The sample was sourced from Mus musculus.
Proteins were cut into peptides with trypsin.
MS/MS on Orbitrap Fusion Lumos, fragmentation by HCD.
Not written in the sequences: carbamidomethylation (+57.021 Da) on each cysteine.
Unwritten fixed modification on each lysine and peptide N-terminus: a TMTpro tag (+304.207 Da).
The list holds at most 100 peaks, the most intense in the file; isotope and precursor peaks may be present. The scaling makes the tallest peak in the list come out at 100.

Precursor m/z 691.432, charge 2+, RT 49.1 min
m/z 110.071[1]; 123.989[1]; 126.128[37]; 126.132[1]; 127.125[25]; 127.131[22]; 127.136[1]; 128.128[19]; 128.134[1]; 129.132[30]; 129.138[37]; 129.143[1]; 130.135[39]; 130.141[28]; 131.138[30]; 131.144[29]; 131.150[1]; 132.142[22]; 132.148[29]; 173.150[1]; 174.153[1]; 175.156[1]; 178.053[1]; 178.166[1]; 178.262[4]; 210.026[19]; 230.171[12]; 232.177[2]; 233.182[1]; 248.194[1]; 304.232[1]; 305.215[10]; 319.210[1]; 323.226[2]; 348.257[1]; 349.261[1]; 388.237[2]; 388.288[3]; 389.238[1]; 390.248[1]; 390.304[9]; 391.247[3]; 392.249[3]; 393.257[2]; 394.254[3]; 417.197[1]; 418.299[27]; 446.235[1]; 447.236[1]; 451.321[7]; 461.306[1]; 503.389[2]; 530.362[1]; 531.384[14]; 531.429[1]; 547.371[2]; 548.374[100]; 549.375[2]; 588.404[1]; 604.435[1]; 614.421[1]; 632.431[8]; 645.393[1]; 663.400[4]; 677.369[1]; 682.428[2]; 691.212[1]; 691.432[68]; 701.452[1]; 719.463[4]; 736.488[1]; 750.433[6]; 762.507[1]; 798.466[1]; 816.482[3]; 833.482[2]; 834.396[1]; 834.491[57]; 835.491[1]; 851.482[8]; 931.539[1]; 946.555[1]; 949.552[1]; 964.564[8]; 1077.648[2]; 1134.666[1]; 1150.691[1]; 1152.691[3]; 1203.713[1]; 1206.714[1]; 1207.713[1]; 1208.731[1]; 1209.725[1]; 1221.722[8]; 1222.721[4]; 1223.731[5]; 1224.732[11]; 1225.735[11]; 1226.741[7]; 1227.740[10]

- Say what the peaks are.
  451.321 (y1), 548.374 (y2), 663.400 (y3), 750.433 (y4), 851.482 (y5), 964.564 (y6), 418.299 (b1), 531.384 (b2), 632.431 (b3), 719.463 (b4), 834.491 (b5), 931.539 (b6), 530.362 (y2-H2O), 645.393 (y3-H2O), 946.555 (y6-H2O), 614.421 (b3-H2O), 701.452 (b4-H2O), 816.482 (b5-H2O), 390.304 (a1), 503.389 (a2), 604.435 (a3), 682.428 (prec-H2O²⁺), 691.432 (prec²⁺), 417.197 (int. LTSD), 305.215 (whole tag), 126.128 (reporter), 126.132 (reporter), 127.125 (reporter), 127.131 (reporter), 127.136 (reporter), 128.128 (reporter), 128.134 (reporter), 129.132 (reporter), 129.138 (reporter), 129.143 (reporter), 130.135 (reporter), 130.141 (reporter), 131.138 (reporter), 131.144 (reporter), 131.150 (reporter), 132.142 (reporter), 132.148 (reporter), 549.375 (y2 iso1), 835.491 (b5 iso1)

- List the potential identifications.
  LLTSDPK
Match confidence: firm

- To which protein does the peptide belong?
  Succinate--CoA ligase [GDP-forming] subunit beta, mitochondrial (Suclg2, Q9Z2I8), residues 349 to 355.

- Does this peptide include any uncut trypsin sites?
  Count: 0.

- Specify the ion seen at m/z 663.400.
  m/z 663.400 = y3; the last 3 residues (DPK), charge 1+.